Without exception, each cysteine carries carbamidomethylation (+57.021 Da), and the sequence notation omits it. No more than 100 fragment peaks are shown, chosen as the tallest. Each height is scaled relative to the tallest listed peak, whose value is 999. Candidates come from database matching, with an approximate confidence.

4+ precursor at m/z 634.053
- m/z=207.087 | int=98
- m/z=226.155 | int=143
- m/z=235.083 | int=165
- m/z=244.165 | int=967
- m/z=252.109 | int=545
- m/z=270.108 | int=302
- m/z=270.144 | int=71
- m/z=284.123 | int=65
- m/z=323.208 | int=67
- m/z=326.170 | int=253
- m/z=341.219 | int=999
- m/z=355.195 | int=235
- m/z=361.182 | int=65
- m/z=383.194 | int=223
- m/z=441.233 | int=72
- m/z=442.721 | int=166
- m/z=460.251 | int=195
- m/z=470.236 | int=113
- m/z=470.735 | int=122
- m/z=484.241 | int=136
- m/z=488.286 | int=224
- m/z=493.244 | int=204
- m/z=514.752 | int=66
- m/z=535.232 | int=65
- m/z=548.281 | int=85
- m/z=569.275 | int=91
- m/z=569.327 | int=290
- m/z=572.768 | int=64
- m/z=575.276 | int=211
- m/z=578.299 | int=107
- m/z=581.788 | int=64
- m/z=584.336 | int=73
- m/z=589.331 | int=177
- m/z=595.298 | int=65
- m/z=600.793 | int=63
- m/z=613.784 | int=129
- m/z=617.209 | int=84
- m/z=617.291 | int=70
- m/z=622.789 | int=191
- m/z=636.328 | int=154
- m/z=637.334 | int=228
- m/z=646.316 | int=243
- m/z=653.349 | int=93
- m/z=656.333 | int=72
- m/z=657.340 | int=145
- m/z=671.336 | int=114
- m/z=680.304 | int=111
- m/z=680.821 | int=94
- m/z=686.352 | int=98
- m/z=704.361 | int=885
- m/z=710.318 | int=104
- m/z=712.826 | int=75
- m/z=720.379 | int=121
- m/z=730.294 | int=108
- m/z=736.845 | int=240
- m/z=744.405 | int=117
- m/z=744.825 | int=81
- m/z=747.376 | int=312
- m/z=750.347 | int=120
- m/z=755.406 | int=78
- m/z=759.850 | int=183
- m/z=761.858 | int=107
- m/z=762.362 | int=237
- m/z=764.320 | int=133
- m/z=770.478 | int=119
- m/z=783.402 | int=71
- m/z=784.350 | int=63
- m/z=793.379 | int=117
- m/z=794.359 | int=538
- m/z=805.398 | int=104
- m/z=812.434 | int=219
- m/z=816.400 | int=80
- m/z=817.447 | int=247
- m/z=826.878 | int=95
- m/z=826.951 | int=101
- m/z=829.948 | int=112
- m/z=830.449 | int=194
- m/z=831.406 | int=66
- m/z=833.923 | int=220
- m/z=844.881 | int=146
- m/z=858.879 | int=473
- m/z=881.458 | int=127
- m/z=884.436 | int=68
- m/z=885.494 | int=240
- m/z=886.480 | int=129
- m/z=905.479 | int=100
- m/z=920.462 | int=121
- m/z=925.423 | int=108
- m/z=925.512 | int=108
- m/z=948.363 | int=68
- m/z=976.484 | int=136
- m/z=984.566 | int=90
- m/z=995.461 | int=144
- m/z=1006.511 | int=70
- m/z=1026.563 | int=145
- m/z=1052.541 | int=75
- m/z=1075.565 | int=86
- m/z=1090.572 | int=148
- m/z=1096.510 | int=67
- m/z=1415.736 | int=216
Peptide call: LDYRPVHM(+15.99)DTLDDEIDTFPPK (confidence 99%)
Chemical formula: C112H169N27O38S
Calculated mass: 2532.1843 Da
Intensity explained: 35%
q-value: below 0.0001
Protein: Succinate dehydrogenase [ubiquinone] flavoprotein subunit 1, mitochondrial (SDH1-1, O82663)
Protein positions: 610-630
Neutral mass: 2532.183 Da
Stretches of unproven order: L1-R4, P5-V6, D9-T10, L11-D12, P20-K21
Peak identities: 226.155 is y2-H2O, 244.165 is y2, 323.208 is y3-H2O, 341.219 is y3, 441.233 is b7^2, 488.286 is y4, 514.752 is b8^2, 548.281 is b4, 589.331 is y5, 613.784 is b10-H2O^2, 622.789 is b10^2, 686.352 is y6-H2O, 704.361 is y6, 736.845 is b12^2, 744.405 is b6, 794.359 is b13^2, 817.447 is y7, 826.878 is y14^2, 858.879 is b14^2, 881.458 is b7

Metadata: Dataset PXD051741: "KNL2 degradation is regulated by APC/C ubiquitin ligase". This one is from Arabidopsis thaliana. The digest was prepared with trypsin. The spectra were recorded on maXis.